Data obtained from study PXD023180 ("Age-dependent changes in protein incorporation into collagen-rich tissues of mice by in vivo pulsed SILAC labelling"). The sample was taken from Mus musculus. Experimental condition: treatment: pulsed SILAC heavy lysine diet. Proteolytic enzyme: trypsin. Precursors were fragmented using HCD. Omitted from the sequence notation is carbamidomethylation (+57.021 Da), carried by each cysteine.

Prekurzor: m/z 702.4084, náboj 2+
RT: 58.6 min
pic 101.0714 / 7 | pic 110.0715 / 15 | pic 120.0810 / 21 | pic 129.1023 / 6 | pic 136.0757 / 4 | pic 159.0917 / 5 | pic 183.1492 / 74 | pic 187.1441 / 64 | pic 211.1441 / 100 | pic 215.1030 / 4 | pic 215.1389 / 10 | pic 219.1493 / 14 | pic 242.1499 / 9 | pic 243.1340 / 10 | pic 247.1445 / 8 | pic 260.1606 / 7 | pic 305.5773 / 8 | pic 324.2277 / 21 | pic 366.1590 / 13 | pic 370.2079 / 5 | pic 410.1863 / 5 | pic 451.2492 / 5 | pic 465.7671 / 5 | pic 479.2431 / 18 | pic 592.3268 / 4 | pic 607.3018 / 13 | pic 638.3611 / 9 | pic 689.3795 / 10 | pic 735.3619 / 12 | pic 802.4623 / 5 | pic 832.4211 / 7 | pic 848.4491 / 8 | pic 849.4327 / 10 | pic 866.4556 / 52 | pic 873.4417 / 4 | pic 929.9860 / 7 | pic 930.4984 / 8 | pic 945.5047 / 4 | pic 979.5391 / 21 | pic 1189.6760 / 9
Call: TIPIIPMHIQQL [good]
Molecular formula: C65H110N16O16S; Monoisotopic mass: 1402.8006 Da; Precursor mass error: +1.1 ppm; Bond coverage: 5 of 11; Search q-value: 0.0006; From protein: Osteomodulin (Omd, O35103); Residues: 85-96; Species: Mus musculus; Cleavage: one end was not made by the enzyme; Residues whose order the peaks leave open: T1-I2, P3-I4, P6-M7, H8-Q10, Q11-L12
Peak labels: 260.1606 (y2) | 638.3611 (y5) | 866.4556 (y7) | 979.5391 (y8) | 1189.6760 (y10) | 215.1389 (b2) | 242.1499 (y2-18) | 243.1340 (y2-17) | 370.2079 (y3-18) | 849.4327 (y7-17) | 187.1441 (a2) | 324.2277 (int IPI) | 366.1590 (int PMH) | 479.2431 (int IPMH) | 607.3018 (int PMHIQ) | 689.3795 (int PIIPMH) | 735.3619 (int PMHIQQ) | 101.0714 (Imm-Q) | 110.0715 (Imm-H)